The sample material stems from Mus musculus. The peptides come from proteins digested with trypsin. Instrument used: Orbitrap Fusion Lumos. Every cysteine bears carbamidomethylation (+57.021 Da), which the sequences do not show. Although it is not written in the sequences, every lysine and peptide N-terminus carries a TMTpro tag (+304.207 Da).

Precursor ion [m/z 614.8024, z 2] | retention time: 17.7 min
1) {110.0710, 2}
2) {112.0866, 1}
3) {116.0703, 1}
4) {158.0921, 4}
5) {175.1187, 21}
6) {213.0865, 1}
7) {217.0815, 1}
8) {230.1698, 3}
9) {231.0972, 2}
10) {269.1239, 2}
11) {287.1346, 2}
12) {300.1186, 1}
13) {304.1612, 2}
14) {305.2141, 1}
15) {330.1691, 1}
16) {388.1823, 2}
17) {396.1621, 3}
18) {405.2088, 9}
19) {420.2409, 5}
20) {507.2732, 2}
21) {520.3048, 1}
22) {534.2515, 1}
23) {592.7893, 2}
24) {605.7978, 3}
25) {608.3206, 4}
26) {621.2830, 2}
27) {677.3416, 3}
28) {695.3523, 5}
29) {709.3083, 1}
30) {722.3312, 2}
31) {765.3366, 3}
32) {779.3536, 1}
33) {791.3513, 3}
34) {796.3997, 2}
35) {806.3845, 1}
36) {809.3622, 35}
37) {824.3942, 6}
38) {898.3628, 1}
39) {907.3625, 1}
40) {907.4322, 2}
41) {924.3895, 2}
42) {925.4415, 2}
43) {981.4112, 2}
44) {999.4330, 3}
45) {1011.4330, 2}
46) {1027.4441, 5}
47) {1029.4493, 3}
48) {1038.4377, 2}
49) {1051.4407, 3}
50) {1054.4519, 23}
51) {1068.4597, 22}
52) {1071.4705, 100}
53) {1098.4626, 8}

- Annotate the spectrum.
    175.1187 y1
  304.1612 y2
  405.2088 y3
  534.2515 y4
  621.2830 y5
  722.3312 y6
  809.3622 y7
  420.2409 b1
  507.2732 b2
  608.3206 b3
  695.3523 b4
  824.3942 b5
  925.4415 b6
  158.0921 y1-NH3
  287.1346 y2-NH3
  388.1823 y3-NH3
  791.3513 y7-H2O
  677.3416 b4-H2O
  806.3845 b5-H2O
  907.4322 b6-H2O
  796.3997 a5
  605.7978 parent-H2O 2+
  112.0866 imm. R-NH3
  305.2141 cleaved tag

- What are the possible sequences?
  DSTSETER (confident, 99%)

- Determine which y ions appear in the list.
  y1, y2, y3, y4, y5, y6 and y7.

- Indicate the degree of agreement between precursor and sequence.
  Theoretical m/z 614.8025; mass error -0.1 ppm.

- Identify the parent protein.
  Sperm-associated antigen 5 (Spag5, Q7TME2), residues 380 to 387.